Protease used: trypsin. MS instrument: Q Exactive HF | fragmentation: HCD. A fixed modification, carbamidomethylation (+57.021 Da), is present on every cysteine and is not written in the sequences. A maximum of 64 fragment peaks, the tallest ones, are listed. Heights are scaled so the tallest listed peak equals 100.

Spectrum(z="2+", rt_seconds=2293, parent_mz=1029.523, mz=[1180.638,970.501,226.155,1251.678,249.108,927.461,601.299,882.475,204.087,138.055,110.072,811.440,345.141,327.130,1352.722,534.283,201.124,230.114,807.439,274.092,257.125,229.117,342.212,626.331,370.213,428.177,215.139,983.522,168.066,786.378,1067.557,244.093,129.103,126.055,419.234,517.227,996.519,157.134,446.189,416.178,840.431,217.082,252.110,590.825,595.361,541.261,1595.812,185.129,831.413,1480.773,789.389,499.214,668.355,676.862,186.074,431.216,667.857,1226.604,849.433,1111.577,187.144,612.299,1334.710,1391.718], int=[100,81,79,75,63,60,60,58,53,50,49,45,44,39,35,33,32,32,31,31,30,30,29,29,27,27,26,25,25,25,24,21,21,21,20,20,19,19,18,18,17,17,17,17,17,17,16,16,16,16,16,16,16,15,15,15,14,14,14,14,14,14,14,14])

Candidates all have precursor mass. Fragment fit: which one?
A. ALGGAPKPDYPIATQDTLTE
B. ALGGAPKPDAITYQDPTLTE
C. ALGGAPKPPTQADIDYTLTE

Final answer: A, ALGGAPKPDYPIATQDTLTE. Matched b and y ions per candidate: 15 for A, 6 for B and 5 for C.

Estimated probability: 99%
Peak assignments: a2 157.134; b2 185.129; y2 249.108; internal TQD-H2O 327.130; a5 342.212; internal TQD 345.141; b5 370.213; internal ATQD 416.178; internal DTLT 431.216; internal TQDT 446.189; b11++ 534.283; b12++ 590.825; b7 595.361; internal PKPDY 601.299; b14-H2O++ 667.857; b14-NH3++ 668.355; b14++ 676.862; b9 807.439; b10 970.501; b11 1067.557; b12 1180.638; b13 1251.678; b14-H2O 1334.710; b14 1352.722; b15 1480.773; b16 1595.812